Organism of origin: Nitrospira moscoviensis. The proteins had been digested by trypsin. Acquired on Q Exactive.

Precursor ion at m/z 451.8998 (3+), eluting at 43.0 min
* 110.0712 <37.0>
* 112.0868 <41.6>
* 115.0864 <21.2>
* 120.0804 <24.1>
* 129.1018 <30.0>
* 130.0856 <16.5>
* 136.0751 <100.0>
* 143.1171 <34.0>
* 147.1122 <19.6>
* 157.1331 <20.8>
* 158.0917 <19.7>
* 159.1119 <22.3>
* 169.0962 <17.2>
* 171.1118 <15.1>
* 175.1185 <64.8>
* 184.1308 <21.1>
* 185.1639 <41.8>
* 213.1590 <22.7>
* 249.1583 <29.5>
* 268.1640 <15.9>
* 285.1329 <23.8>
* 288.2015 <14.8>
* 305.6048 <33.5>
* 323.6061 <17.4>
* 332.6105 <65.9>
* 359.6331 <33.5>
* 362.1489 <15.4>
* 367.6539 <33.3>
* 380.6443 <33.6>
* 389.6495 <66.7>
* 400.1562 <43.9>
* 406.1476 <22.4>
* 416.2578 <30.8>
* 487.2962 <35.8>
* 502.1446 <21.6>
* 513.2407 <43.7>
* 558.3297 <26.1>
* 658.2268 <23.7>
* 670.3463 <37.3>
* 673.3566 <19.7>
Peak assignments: 110.0712 (Imm-H) | 112.0868 (Imm-R-NH3) | 120.0804 (Imm-F) | 158.0917 (y1-NH3) | 175.1185 (y1) | 285.1329 (b2) | 288.2015 (y2) | 400.1562 (b3) | 416.2578 (y3) | 487.2962 (y4) | 513.2407 (b4) | 558.3297 (y5) | 673.3566 (y6)
Top hit: FHDLPADAAQLR
Estimated probability: 99%
Precursor error: -4.5 ppm
Matched intensity: 34%
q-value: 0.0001
Residues whose order the peaks leave open: F1-H2, P5-A6